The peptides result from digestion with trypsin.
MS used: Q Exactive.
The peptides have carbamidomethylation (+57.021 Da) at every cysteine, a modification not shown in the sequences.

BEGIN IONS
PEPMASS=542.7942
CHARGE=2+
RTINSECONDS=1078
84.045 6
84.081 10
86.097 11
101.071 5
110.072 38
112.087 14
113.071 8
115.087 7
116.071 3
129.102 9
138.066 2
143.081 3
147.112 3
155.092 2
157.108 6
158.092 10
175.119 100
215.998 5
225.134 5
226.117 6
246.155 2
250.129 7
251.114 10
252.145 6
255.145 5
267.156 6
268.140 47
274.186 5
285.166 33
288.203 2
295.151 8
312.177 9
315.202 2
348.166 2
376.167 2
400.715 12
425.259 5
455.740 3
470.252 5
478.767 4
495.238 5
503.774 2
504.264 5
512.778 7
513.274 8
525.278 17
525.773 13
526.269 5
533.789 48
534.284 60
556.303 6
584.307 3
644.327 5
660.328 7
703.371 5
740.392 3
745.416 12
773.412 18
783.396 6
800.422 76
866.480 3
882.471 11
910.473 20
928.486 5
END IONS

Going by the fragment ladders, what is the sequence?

Precursor m/z = 542.7942, charge = 2+, neutral mass = 1083.574 Da.

Here is the y series, read from the C-terminus and starting from water plus a proton (19.018):
y1 175.119: +156.101 = R
y2 312.177: +137.058 = H
y3 425.259: +113.082 = L/I
y4 556.303: +131.044 = M
y5 703.371: +147.068 = F
y6 800.422: +97.051 = P
Interval from the last y ion to the full peptide (MH+): 284.16 = a gap that may be Q + R (this step gives no order)

Reading the b ions from the N-terminus, with a proton (1.007) as the start:
b2 285.166: +284.159 = a gap that may be Q + R (this step gives no order)
b 660.328: +375.162 = unidentified residues
b 773.412: +113.084 = L/I
b 910.473: +137.061 = H
Delta (MH+ - H2O - last b): 156.10 = R

The steps fix [gap 284.159]PFMLHR, where a mass stands for residues that they leave open. L is written for L/I.

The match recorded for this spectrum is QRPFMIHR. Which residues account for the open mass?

QR accounts for the 284.159 gap (calc. 284.160).
Its calculated mass is 1083.576 Da, and the precursor gives 1083.574.

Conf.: very strong, 99%
Ions assigned: 84.045 -> imm(Q-NH3), 86.097 -> imm(L/I), 101.071 -> a1, 110.072 -> imm(H), 112.087 -> imm(R-NH3), 157.108 -> y1-H2O, 158.092 -> y1-NH3, 175.119 -> y1, 267.156 -> b2-H2O, 268.140 -> b2-NH3, 285.166 -> b2, 295.151 -> y2-NH3, 312.177 -> y2, 376.167 -> internal PFM, 400.715 -> y6^2, 425.259 -> y3, 455.740 -> b7^2, 470.252 -> y7-NH3^2, 478.767 -> y7^2, 533.789 -> p-H2O^2, 534.284 -> p-NH3^2, 556.303 -> y4, 660.328 -> b5, 703.371 -> y5, 745.416 -> a6, 773.412 -> b6, 783.396 -> y6-NH3, 800.422 -> y6, 882.471 -> a7, 910.473 -> b7